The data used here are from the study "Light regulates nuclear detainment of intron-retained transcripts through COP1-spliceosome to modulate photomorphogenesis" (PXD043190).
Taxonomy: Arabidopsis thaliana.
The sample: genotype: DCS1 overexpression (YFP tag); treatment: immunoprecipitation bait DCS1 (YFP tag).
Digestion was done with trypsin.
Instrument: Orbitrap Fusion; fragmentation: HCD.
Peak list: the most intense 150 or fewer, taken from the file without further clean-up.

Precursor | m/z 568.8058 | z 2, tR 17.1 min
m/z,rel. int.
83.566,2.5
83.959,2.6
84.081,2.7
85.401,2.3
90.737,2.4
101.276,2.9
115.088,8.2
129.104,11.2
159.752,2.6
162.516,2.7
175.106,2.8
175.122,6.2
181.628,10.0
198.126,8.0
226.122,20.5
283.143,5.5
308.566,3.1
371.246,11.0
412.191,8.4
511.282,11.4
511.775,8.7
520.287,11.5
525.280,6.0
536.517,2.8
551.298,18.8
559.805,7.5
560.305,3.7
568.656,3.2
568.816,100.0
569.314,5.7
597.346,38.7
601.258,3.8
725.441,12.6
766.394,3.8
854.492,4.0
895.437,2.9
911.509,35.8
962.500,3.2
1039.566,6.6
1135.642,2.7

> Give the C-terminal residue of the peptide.
Residue: arginine (R).

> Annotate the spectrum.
{"175.122": "y1", "371.246": "y3", "597.346": "y5", "725.441": "y6", "854.492": "y7", "911.509": "y8", "1039.566": "y9", "520.287": "y9^2", "226.122": "b2", "283.143": "b3", "412.191": "b4", "962.500": "b9", "511.282": "y9-H2O^2", "511.775": "y9-NH3^2", "198.126": "a2", "559.805": "p-H2O^2", "568.816": "p^2", "84.081": "imm. K-NH3", "560.305": "p-H2O^2 iso1", "569.314": "p^2 iso1"}

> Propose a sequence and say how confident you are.
PQGEKPEPVR (99%)